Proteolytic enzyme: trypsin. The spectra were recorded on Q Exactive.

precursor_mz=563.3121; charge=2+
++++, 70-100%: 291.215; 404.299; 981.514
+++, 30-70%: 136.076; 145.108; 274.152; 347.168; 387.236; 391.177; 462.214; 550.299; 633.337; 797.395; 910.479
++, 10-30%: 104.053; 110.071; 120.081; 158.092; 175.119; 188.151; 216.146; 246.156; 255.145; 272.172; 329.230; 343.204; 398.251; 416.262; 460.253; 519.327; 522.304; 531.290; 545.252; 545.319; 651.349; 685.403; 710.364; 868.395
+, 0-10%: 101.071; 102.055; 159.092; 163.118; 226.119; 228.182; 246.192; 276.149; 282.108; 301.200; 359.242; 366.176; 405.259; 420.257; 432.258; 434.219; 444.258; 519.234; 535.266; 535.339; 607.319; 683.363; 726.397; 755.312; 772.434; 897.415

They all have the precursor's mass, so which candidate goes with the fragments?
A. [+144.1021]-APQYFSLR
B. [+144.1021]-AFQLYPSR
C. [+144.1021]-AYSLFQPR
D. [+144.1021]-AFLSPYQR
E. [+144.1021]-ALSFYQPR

E fits best. Matches among the b and y ions: 4 for A, 3 for B, 6 for C, 3 for D and 9 for E.

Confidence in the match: 99%
Peak labels:
m/z 101.071: Imm-Q
m/z 120.081: Imm-F
m/z 136.076: Imm-Y
m/z 145.108: tag ion
m/z 158.092: y1-NH3
m/z 175.119: y1
m/z 188.151: a1
m/z 216.146: b1
m/z 255.145: y2-NH3
m/z 272.172: y2
m/z 329.230: b2
m/z 347.168: y5-NH3^2+
m/z 398.251: b3-H2O
m/z 416.262: b3
m/z 545.319: b4-H2O
m/z 710.364: y5
m/z 726.397: b5
m/z 797.395: y6
m/z 910.479: y7